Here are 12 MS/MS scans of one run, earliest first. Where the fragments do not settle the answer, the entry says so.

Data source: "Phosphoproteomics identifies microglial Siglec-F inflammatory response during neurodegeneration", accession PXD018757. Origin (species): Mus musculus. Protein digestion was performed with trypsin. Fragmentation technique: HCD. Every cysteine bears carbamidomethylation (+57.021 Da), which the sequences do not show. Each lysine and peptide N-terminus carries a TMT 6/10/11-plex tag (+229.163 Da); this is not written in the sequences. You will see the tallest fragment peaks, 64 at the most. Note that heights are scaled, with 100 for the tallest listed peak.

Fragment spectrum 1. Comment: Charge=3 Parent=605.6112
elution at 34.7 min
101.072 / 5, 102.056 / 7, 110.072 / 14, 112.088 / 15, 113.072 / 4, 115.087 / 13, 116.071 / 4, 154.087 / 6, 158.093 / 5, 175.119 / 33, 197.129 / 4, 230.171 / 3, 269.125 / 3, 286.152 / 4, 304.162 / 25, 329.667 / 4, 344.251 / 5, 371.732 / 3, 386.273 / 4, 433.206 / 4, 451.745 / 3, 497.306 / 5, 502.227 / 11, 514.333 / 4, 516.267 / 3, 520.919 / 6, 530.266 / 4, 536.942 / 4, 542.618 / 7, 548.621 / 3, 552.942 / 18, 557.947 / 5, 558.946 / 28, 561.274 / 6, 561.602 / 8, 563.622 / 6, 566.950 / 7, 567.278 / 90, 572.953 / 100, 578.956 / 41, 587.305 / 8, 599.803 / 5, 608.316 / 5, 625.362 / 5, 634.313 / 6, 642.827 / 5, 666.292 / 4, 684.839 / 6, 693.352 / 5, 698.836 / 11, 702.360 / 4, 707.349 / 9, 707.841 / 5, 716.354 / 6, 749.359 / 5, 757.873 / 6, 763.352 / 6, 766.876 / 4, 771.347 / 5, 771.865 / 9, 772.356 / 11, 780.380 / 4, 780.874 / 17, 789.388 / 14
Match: RQQQCERS[Phospho]EER
Reliability: very high, 99%
Calculated monoisotopic mass: 1813.8093 Da; Share of listed intensity explained: 40%; Protein: Coiled-coil domain-containing protein 177 (Ccdc177, Q3UHB8)
Peak labels: {"Imm-Q": 101.072, "Imm-E": 102.056, "Imm-R-NH3": 112.088, "y1-NH3+": 158.093, "y1+": 175.119, "tag ion": 230.171, "y2-H2O+": 286.152, "y2+": 304.162, "y5-H3PO4++": 329.667, "b1+": 386.273, "y3+": 433.206, "b2-NH3+": 497.306, "y4-H3PO4+": 502.227, "b2+": 514.333, "b6++": 530.266, "precursor-H3PO4+++": 572.953, "b7-NH3++": 599.803, "b7++": 608.316, "b3-NH3+": 625.362, "b8-H3PO4++": 642.827, "y10-H3PO4++": 666.292, "b9-H3PO4++": 707.349, "b10-H3PO4++": 771.865}

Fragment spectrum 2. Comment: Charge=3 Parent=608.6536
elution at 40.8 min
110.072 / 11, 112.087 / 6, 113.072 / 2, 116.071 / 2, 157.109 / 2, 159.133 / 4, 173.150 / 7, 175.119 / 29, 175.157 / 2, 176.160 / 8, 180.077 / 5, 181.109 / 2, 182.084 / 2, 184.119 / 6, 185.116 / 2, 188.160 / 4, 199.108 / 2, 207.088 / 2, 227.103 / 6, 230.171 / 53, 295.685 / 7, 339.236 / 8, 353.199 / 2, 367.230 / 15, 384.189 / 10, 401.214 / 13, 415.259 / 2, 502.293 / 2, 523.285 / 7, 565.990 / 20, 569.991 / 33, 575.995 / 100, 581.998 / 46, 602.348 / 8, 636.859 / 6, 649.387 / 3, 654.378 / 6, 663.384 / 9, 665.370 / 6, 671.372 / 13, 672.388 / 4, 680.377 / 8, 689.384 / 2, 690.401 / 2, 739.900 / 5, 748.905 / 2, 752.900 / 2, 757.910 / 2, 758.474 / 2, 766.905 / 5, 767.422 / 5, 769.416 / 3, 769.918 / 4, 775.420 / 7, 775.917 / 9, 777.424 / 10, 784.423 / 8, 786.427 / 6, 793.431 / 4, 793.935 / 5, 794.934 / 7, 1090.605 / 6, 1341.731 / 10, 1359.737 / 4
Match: HSS[Phospho]LSSSAKPER
Reliability: moderate, 80%
Close rivals: HSSLS[Phospho]SSAKPER - very low, 10%; HS[Phospho]SLSSSAKPER - very low, 5%
These differ only in where the modification sits.
Protein: Ankyrin-2 (Ank2, Q8C8R3)
Peak labels for the leading candidate: {"Imm-H": 110.072, "Imm-R-NH3": 112.087, "y1-H2O+": 157.109, "y1+": 175.119, "b1++": 184.119, "internal PE-CO": 199.108, "internal PE": 227.103, "tag ion": 230.171, "a1+": 339.236, "b1+": 367.230, "y3-NH3+": 384.189, "y3+": 401.214, "y5++": 415.259, "y7++": 502.293, "b3-H3PO4+": 523.285, "precursor-H3PO4+++": 575.995, "y9++": 602.348, "y10-H3PO4++": 636.859, "b9-H3PO4++": 663.384, "y11-H3PO4++": 680.377, "y4+": 758.474, "y8+": 1090.605, "y11-H3PO4+": 1359.737}

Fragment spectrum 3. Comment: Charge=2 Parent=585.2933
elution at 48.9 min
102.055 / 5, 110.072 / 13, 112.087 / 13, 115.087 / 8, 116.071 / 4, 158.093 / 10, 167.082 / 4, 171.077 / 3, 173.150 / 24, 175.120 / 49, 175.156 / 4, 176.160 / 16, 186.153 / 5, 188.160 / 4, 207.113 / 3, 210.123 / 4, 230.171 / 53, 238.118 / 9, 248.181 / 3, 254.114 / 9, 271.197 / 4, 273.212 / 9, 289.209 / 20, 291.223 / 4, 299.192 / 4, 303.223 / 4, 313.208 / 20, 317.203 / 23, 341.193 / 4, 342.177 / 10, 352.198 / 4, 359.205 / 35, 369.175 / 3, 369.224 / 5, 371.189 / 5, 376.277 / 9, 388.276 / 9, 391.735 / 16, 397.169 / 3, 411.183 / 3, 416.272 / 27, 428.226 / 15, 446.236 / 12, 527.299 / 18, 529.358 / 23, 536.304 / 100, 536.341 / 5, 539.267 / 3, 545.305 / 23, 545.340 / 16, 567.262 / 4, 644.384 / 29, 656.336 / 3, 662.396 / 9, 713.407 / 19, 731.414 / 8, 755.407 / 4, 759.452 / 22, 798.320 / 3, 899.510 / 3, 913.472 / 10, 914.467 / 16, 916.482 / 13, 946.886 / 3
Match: SVLDS[Phospho]PSR
Reliability: high, 95%
Calculated monoisotopic mass: 1168.5692 Da; Share of listed intensity explained: 54%; Protein: Dystrobrevin (Dtnb, G3UXK0)
Peak labels: {"Imm-R-NH3": 112.087, "y1-NH3+": 158.093, "y1+": 175.120, "tag ion": 230.171, "a1+": 289.209, "b1+": 317.203, "y3-H2O+": 341.193, "y3-NH3+": 342.177, "y3+": 359.205, "a2+": 388.276, "b2+": 416.272, "y4-H3PO4+": 428.226, "b3+": 529.358, "precursor-H3PO4++": 536.304, "b4+": 644.384, "y6-H3PO4+": 656.336, "b5-H3PO4+": 713.407, "y7-H3PO4+": 755.407}

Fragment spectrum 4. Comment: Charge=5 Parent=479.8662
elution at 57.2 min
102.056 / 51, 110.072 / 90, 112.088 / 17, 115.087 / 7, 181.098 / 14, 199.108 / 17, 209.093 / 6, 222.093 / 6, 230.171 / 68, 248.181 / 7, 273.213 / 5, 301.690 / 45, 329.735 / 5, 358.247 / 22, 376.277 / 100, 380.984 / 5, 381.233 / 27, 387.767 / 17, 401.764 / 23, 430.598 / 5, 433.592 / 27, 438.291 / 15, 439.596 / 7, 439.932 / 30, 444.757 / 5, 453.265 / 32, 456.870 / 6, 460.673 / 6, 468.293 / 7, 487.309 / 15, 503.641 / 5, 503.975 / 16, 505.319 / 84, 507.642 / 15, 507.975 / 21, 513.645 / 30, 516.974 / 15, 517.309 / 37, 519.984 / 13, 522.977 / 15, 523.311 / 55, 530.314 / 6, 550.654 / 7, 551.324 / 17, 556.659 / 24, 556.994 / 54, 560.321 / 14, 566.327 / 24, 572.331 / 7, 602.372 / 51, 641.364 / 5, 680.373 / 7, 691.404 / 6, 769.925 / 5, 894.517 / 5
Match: AKGSTSS[Phospho]TRLHEPEK
Reliability: low, 40%
Close rivals: AKGSTS[Phospho]STRLHEPEK - very low, 25%; AKGST[Phospho]SSTRLHEPEK - very low, 20%; AKGSTSST[Phospho]RLHEPEK - very low, 5%
These differ only in where the modification sits.
Peak labels for the leading candidate: {"Imm-E": 102.056, "Imm-H": 110.072, "Imm-R-NH3": 112.088, "tag ion": 230.171, "a1+": 273.213, "y3++": 301.690, "b2++": 329.735, "b3++": 358.247, "y1+": 376.277, "b4++": 401.764, "y2-H2O+": 487.309, "y2+": 505.319, "b7-H3PO4++": 530.314, "y3+": 602.372}

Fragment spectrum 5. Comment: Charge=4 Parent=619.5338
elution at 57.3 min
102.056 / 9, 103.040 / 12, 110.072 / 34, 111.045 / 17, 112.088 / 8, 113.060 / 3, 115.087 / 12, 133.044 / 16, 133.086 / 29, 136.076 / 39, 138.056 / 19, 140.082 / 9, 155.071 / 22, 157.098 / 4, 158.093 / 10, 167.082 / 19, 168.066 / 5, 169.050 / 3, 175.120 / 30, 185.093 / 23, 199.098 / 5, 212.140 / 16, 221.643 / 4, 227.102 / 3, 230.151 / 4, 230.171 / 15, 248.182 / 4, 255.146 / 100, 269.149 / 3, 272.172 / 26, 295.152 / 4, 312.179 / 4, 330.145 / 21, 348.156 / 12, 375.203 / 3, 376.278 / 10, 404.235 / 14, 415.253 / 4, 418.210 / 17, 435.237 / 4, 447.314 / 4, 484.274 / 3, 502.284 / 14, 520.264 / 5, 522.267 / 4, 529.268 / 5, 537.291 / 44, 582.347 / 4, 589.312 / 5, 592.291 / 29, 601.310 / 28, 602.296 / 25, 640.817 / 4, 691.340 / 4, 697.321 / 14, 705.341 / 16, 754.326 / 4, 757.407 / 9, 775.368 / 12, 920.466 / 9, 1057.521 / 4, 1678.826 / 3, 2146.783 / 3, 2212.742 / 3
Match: AGGSPASYHGS[Phospho]PEASLCPQHR
Reliability: very high, 99%
Calculated monoisotopic mass: 2474.1001 Da; Share of listed intensity explained: 39%; Protein: MKIAA1065 protein (Epn2, Q69ZS5)
Peak labels: {"Imm-E": 102.056, "Imm-H": 110.072, "Imm-R-NH3": 112.088, "Imm-C(cam)": 133.044, "Imm-Y": 136.076, "y1-NH3+": 158.093, "y1+": 175.120, "tag ion": 230.171, "y4++": 269.149, "y2-NH3+": 295.152, "y2+": 312.179, "b3+": 415.253, "b4-H2O+": 484.274, "b4+": 502.284, "y4-NH3+": 520.264, "b9++": 529.268, "y4+": 537.291, "b11-H3PO4++": 592.291, "b12-H3PO4++": 640.817, "y5+": 697.321, "b13-H3PO4++": 705.341, "b13++": 754.326, "b7+": 757.407, "b8+": 920.466, "b9+": 1057.521}

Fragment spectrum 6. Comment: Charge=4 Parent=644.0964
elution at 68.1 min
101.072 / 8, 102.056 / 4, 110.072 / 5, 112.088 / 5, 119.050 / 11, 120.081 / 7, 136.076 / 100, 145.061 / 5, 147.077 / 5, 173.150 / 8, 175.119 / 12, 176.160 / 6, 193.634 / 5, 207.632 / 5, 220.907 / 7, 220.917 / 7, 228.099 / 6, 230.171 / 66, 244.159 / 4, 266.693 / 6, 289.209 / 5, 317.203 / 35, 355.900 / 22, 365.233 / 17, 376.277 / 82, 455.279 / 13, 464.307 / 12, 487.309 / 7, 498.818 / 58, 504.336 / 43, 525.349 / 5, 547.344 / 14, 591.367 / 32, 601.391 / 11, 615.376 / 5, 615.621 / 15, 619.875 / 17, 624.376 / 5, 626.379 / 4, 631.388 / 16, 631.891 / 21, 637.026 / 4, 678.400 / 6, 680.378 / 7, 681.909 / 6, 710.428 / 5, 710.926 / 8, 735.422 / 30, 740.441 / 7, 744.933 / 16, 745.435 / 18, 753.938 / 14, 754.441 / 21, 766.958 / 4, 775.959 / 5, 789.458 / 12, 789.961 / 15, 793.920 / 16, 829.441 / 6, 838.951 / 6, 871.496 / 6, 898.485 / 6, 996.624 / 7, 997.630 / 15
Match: SPVGKS[Phospho]PPATGSAYGSSQK
Reliability: very high, 99%
Calculated monoisotopic mass: 2572.3507 Da; Share of listed intensity explained: 69%; Protein: Thyroid hormone receptor-associated protein 3 (Thrap3, Q569Z6)
Peak labels: {"Imm-Q": 101.072, "Imm-Y": 136.076, "internal GS": 145.061, "tag ion": 230.171, "y2-NH3++": 244.159, "a1+": 289.209, "b1+": 317.203, "y1+": 376.277, "b5++": 464.307, "y2-NH3+": 487.309, "b6-H3PO4++": 498.818, "y2+": 504.336, "b7-H3PO4++": 547.344, "y3+": 591.367, "b9-H3PO4++": 631.388, "b9-H3PO4++ isotope": 631.891, "y4+": 678.400, "b9++": 680.378, "b10-H3PO4++": 681.909, "b11-H3PO4++": 710.428, "b11-H3PO4++ isotope": 710.926, "y5+": 735.422, "b12-H3PO4++": 753.938, "b12-H3PO4++ isotope": 754.441, "b13-H3PO4++": 789.458, "b13-H3PO4++ isotope": 789.961, "b12-H2O++": 793.920, "b13-H2O++": 829.441, "y6+": 898.485, "b6-H3PO4+": 996.624}

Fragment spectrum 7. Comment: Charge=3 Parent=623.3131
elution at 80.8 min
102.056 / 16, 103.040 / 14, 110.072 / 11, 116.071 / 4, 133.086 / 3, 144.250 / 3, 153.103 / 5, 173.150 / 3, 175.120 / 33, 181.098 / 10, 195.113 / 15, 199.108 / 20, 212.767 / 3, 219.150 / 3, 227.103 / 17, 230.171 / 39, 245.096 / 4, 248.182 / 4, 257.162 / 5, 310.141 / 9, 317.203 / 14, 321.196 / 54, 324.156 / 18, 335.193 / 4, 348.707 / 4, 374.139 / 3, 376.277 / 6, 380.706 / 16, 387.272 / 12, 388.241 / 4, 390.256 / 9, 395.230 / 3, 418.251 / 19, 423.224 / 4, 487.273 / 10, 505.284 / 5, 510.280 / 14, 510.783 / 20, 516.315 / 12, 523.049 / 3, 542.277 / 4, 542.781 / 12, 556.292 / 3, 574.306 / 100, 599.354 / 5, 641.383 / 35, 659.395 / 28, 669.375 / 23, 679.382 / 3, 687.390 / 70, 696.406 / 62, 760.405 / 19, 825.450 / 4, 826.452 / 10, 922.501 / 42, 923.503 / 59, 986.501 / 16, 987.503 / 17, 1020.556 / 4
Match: STSS[Phospho]LPPEPM[Oxidation]EIVR
Reliability: high, 95%
Calculated monoisotopic mass: 1866.9001 Da; Share of listed intensity explained: 58%; Protein: Potassium voltage-gated channel subfamily B member 1 (Kcnb1, Q03717)
Peak labels: {"Imm-E": 102.056, "y1+": 175.120, "tag ion": 230.171, "y2-NH3+": 257.162, "b1+": 317.203, "internal PPE": 324.156, "y6-CH4SO++": 348.707, "internal EPM[Oxidation]": 374.139, "y6++": 380.706, "y3+": 387.272, "a2+": 390.256, "b2+": 418.251, "b3-H2O+": 487.273, "b3+": 505.284, "y9-CH4SO++": 510.280, "y4+": 516.315, "y9++": 542.277, "b4-H3PO4+": 574.306, "y5-CH4SO+": 599.354, "b5-H3PO4+": 687.390, "y6-CH4SO+": 696.406, "y6+": 760.405, "y7-CH4SO+": 825.450, "y8-CH4SO+": 922.501, "y8+": 986.501, "y8+ isotope": 987.503}

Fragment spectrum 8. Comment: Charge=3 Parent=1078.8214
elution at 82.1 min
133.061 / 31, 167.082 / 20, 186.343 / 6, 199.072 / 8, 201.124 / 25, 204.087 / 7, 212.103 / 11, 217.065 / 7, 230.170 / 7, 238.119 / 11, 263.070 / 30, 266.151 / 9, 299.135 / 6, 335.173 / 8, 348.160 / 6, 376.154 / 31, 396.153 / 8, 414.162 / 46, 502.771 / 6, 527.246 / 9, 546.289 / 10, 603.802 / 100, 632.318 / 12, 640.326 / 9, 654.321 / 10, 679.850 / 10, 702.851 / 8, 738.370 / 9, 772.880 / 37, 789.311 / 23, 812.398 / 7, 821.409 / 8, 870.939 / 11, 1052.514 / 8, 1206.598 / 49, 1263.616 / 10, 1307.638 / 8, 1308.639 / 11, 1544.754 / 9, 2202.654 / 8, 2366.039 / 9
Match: RQSQTSSSDTPAS[Phospho]PVSSSTPNSDIM[Oxidation]DIN
Reliability: high, 90%
Calculated monoisotopic mass: 3233.4234 Da; Share of listed intensity explained: 68%; Protein: Ubiquitin carboxyl-terminal hydrolase 11 (Usp11, Q99K46)
Peak labels: {"y1+": 133.061, "internal PN": 212.103, "tag ion": 230.170, "internal M[Oxidation]D": 263.070, "internal PNS": 299.135, "internal DIM[Oxidation]": 376.154, "internal PNSD": 414.162, "b7++": 502.771, "internal PNSDI": 527.246, "b8++": 546.289, "b9++": 603.802, "b10++": 654.321, "b11++": 702.851, "b12++": 738.370, "b13-H3PO4++": 772.880, "b14-H3PO4++": 821.409, "b15-H3PO4++": 870.939, "b9+": 1206.598, "b10+": 1307.638, "b10+ isotope": 1308.639, "b13-H3PO4+": 1544.754}

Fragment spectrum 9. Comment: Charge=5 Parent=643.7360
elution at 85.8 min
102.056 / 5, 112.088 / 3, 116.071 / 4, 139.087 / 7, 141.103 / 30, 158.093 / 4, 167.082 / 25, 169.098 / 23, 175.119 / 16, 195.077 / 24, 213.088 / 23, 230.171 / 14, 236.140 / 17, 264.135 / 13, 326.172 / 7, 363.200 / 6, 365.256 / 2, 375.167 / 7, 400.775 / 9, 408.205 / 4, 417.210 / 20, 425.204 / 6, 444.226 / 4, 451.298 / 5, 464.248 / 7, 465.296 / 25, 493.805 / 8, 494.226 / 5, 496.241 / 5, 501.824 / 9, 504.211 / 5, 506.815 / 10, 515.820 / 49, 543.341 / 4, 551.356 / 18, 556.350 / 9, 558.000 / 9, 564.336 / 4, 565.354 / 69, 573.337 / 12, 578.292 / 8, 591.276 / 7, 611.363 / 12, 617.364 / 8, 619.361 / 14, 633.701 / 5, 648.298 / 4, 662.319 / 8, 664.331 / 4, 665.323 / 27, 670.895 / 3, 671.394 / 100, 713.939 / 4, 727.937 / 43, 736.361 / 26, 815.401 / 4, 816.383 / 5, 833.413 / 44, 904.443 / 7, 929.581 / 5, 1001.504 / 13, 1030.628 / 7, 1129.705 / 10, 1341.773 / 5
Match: AKAAETVPDLPS[Phospho]PPTEAPAPASNTSTR
Reliability: moderate, 80%
Close rivals: AKAAETVPDLPSPPT[Phospho]EAPAPASNTSTR - very low, 20%
These differ only in where the modification sits.
Protein: TOM1-like protein 2 (Tom1l2, Q5SRX1)
Peak labels for the leading candidate: {"Imm-E": 102.056, "Imm-R-NH3": 112.088, "internal AP-CO": 141.103, "y1-NH3+": 158.093, "internal AP": 169.098, "y1+": 175.119, "internal PD": 213.088, "tag ion": 230.171, "internal PDL": 326.172, "y3+": 363.200, "b3++": 365.256, "b4++": 400.775, "y8-H2O++": 408.205, "y8++": 417.210, "internal PPTE": 425.204, "y4+": 464.248, "b5++": 465.296, "internal PPTEA": 496.241, "b6-H2O++": 506.815, "b6++": 515.820, "b7-H2O++": 556.350, "b7++": 565.354, "y5+": 578.292, "y6-NH3+": 648.298, "y6+": 665.323, "b9++": 671.394, "b10++": 727.937, "y7+": 736.361, "y8-H2O+": 815.401, "y8-NH3+": 816.383, "y8+": 833.413, "y9+": 904.443, "b5+": 929.581, "y10+": 1001.504, "b6+": 1030.628, "b7+": 1129.705, "b9+": 1341.773}

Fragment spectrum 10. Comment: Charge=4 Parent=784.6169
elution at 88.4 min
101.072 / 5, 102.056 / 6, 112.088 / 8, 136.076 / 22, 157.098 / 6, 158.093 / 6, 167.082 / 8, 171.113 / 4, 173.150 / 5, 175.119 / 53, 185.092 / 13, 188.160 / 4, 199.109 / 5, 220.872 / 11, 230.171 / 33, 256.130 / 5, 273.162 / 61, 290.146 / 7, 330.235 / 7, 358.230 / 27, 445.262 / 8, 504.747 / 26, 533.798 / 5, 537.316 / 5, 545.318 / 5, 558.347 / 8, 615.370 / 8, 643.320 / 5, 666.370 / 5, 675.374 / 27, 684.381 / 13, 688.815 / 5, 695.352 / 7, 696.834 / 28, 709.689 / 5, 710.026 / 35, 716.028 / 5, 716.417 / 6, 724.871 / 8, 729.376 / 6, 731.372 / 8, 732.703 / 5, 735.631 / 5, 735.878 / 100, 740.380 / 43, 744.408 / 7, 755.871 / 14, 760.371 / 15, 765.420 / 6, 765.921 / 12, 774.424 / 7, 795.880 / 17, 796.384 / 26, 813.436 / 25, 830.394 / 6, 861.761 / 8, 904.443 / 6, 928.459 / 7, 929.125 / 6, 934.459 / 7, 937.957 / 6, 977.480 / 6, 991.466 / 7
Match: QSLGES[Phospho]PRTLS[Phospho]PTPSAEGYQDVRDR
Reliability: moderate, 70%
Close rivals: QSLGES[Phospho]PRTLSPT[Phospho]PSAEGYQDVRDR - very low, 25%
These differ only in where the modification sits.
Protein: Actin-binding LIM protein 1 (Ablim1, Q8K4G5)
Peak labels for the leading candidate: {"Imm-Q": 101.072, "Imm-E": 102.056, "Imm-R-NH3": 112.088, "Imm-Y": 136.076, "y1-NH3+": 158.093, "y1+": 175.119, "tag ion": 230.171, "internal PSA": 256.130, "y4++": 273.162, "y2+": 290.146, "a1+": 330.235, "b1+": 358.230, "b2+": 445.262, "y8++": 504.747, "b8-H3PO4++": 533.798, "y4+": 545.318, "b3+": 558.347, "b4+": 615.370, "y5-NH3+": 643.320, "y12++": 696.834, "a5+": 716.417, "b5+": 744.408, "y14++": 795.880, "y14++ isotope": 796.384, "b6-H3PO4+": 813.436, "y15-H3PO4++": 830.394, "y8-NH3+": 991.466}

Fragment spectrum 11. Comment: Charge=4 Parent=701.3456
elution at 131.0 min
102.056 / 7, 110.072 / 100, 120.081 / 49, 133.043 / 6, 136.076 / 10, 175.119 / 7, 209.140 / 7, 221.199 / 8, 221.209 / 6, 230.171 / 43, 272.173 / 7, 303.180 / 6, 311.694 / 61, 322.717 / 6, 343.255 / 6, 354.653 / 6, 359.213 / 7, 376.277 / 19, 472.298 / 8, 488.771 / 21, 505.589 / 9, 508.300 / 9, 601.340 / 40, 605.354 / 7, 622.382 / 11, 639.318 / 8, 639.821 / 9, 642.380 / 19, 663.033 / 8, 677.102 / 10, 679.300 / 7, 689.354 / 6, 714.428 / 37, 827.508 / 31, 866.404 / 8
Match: ELELLFGCHVEGDAAET[Phospho]PPRPR
Reliability: high, 90%
Calculated monoisotopic mass: 2801.3411 Da; Share of listed intensity explained: 79%; Protein: Dual specificity mitogen-activated protein kinase kinase 1 (Map2k1, P31938)
Peak labels: {"Imm-E": 102.056, "Imm-H": 110.072, "Imm-F": 120.081, "Imm-C(cam)": 133.043, "y1+": 175.119, "tag ion": 230.171, "y2+": 272.173, "y5-NH3++": 303.180, "y5++": 311.694, "b1+": 359.213, "b2+": 472.298, "y9-H3PO4++": 488.771, "y4-NH3+": 508.300, "b3+": 601.340, "y5-NH3+": 605.354, "y5+": 622.382, "y12-H3PO4++": 639.318, "y12-H3PO4++ isotope": 639.821, "y12-H2O++": 679.300, "b4+": 714.428, "b5+": 827.508}

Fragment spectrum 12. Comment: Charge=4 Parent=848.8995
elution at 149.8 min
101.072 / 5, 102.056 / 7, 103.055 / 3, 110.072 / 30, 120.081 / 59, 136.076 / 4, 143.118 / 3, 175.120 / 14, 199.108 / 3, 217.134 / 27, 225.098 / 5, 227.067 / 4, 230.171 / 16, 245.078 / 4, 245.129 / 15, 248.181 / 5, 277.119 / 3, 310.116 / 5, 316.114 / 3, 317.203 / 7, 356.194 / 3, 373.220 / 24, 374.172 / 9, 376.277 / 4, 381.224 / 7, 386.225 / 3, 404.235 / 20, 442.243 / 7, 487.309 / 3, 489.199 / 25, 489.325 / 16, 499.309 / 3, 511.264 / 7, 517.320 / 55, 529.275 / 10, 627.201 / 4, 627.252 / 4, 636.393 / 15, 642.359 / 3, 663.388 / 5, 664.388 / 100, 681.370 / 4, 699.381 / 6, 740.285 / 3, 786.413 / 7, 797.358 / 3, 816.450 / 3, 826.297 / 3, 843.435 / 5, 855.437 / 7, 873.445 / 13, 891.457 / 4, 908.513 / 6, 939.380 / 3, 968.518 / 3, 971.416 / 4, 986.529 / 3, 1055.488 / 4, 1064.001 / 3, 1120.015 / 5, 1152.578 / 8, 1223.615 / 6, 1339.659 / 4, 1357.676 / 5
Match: SSLFPFEDAFLDDSHGDQALSSGLSS[Phospho]PTR
Reliability: high, 95%
Calculated monoisotopic mass: 3391.5449 Da; Share of listed intensity explained: 86%; Protein: Cytoplasmic polyadenylation element-binding protein 3 (Cpeb3, Q7TN99)
Peak labels: {"Imm-Q": 101.072, "Imm-E": 102.056, "Imm-H": 110.072, "Imm-F": 120.081, "y1+": 175.120, "internal PT": 199.108, "internal FP-CO": 217.134, "internal SH": 225.098, "internal ED-H2O": 227.067, "tag ion": 230.171, "internal ED": 245.078, "internal FP": 245.129, "internal FE": 277.119, "internal HGD": 310.116, "internal EDA": 316.114, "b1+": 317.203, "y3-NH3+": 356.194, "y3+": 373.220, "internal PFE": 374.172, "b2-H2O+": 386.225, "b2+": 404.235, "y4-H3PO4+": 442.243, "internal PFED": 489.199, "a3+": 489.325, "b3-H2O+": 499.309, "b3+": 517.320, "y5-H3PO4+": 529.275, "y5+": 627.252, "a4+": 636.393, "y6-H3PO4+": 642.359, "b4+": 664.388, "y7-H3PO4+": 699.381, "y8-H3PO4+": 786.413, "y7+": 797.358, "y9-H3PO4+": 873.445, "b6+": 908.513, "y9+": 971.416, "y10-H3PO4+": 986.529, "b17++": 1055.488, "b8+": 1152.578, "b9+": 1223.615, "y14-H3PO4+": 1357.676}